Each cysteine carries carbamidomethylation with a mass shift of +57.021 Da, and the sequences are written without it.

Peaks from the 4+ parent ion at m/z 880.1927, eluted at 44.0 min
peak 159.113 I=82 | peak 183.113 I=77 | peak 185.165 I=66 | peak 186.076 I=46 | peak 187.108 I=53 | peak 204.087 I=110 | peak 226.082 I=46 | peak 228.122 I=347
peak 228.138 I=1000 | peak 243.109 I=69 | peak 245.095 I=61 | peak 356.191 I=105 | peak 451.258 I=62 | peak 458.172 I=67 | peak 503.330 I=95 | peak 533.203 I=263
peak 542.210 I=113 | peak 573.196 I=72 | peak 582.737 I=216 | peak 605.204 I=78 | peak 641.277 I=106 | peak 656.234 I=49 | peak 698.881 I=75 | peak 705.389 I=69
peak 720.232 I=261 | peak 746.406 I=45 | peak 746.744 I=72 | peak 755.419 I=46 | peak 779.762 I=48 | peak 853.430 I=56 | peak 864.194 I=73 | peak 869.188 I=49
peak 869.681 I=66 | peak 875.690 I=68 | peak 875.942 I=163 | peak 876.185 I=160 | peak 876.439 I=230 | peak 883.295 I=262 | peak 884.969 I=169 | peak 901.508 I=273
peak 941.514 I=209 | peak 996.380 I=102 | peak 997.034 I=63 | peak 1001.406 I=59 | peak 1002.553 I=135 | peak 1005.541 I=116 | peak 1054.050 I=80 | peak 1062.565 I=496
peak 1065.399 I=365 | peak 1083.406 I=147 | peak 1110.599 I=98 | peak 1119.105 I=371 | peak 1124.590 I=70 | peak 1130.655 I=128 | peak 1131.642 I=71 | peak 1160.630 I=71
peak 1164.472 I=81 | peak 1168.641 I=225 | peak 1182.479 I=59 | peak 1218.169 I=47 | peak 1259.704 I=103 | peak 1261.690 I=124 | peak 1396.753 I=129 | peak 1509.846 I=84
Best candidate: M[Oxidation]PCAEDYLSVVLNQLCVLHEKTPVSDRVTK - 98%
Mods: oxidation on M1 | Chemical formula: C151H249N41O49S3 | Precursor error: +0.1 ppm | Intensity explained: 67%
Annotation: 159.113 (internal SV-CO); 187.108 (internal SV); 243.109 (internal NQ); 245.095 (b2); 356.191 (internal LNQ); 451.258 (y8(2+)); 458.172 (internal PCAE); 503.330 (y4); 573.196 (internal PCAED); 605.204 (b5); 656.234 (b6-CH4SO); 698.881 (y12(2+)); 705.389 (y6); 720.232 (b6); 746.406 (y19(3+)); 746.744 (y19(3+) isotope); 755.419 (y13(2+)); 864.194 (parent-CH4SO(4+)); 875.690 (parent-H2O(4+)); 875.942 (parent-NH3(4+)); 876.185 (parent-NH3(4+) isotope); 876.439 (parent-NH3(4+) 2nd isotope); 883.295 (b7); 884.969 (y15(2+)); 901.508 (y8); 941.514 (y16(2+)); 996.380 (b8); 997.034 (y17-NH3(2+)); 1002.553 (y9); 1005.541 (y17(2+)); 1054.050 (y18-NH3(2+)); 1062.565 (y18(2+)); 1065.399 (b9-H2O); 1083.406 (b9); 1110.599 (y19-NH3(2+)); 1119.105 (y19(2+)); 1130.655 (y10); 1164.472 (b10-H2O); 1168.641 (y20(2+)); 1182.479 (b10); 1218.169 (y21(2+)); 1259.704 (y11); 1261.690 (y22(2+)); 1396.753 (y12); 1509.846 (y13)

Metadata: Sample details: material: serum. Enzymatic digestion was performed using trypsin. Fragmentation method: HCD.